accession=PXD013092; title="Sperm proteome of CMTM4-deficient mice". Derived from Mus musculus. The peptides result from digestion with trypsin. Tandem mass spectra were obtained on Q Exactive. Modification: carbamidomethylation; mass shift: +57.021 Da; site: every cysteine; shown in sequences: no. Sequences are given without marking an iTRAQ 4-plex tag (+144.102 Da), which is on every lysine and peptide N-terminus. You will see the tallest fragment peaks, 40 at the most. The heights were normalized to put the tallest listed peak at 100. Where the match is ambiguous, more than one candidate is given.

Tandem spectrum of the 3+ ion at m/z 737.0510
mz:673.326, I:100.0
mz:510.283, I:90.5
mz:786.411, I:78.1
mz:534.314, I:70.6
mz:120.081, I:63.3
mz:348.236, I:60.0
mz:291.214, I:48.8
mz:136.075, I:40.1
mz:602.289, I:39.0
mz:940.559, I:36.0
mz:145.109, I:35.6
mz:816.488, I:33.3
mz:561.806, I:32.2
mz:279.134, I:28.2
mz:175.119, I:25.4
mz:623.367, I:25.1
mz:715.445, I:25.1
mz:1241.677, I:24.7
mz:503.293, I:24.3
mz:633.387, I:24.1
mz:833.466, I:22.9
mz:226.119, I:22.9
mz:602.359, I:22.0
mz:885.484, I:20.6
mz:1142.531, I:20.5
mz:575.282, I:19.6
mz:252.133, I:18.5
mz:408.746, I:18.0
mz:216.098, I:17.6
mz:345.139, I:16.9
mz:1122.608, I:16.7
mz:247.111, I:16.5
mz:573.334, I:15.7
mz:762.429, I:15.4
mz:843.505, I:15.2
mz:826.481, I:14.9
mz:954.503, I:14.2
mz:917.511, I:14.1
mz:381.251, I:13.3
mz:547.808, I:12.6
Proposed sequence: QEEAALVSQEFAEVWGK (prob. 99%)
Modified residues: only the fixed ones | Chemical formula: C94[13C]6H153N23[15N]2O31 | Calculated mass: 2208.1306 Da | Protein's organism: Mus musculus | Residues the ladder does not order: Q1-A4, S8-F11
What each peak is:
mz:673.326, I:100.0, id:b5
mz:510.283, I:90.5, id:n/a
mz:786.411, I:78.1, id:b6
mz:534.314, I:70.6, id:y3
mz:120.081, I:63.3, id:Imm-F
mz:348.236, I:60.0, id:y2
mz:291.214, I:48.8, id:y1
mz:136.075, I:40.1, id:n/a
mz:602.289, I:39.0, id:b4
mz:940.559, I:36.0, id:n/a
mz:145.109, I:35.6, id:tag ion
mz:816.488, I:33.3, id:n/a
mz:561.806, I:32.2, id:n/a
mz:279.134, I:28.2, id:n/a
mz:175.119, I:25.4, id:n/a
mz:623.367, I:25.1, id:n/a
mz:715.445, I:25.1, id:n/a
mz:1241.677, I:24.7, id:n/a
mz:503.293, I:24.3, id:n/a
mz:633.387, I:24.1, id:y4
mz:833.466, I:22.9, id:y6
mz:226.119, I:22.9, id:n/a
mz:602.359, I:22.0, id:n/a
mz:885.484, I:20.6, id:b7
mz:1142.531, I:20.5, id:n/a
mz:575.282, I:19.6, id:n/a
mz:252.133, I:18.5, id:n/a
mz:408.746, I:18.0, id:n/a
mz:216.098, I:17.6, id:int SQ
mz:345.139, I:16.9, id:int SQE
mz:1122.608, I:16.7, id:n/a
mz:247.111, I:16.5, id:n/a
mz:573.334, I:15.7, id:n/a
mz:762.429, I:15.4, id:y5
mz:843.505, I:15.2, id:n/a
mz:826.481, I:14.9, id:n/a
mz:954.503, I:14.2, id:b8-18
mz:917.511, I:14.1, id:n/a
mz:381.251, I:13.3, id:n/a
mz:547.808, I:12.6, id:n/a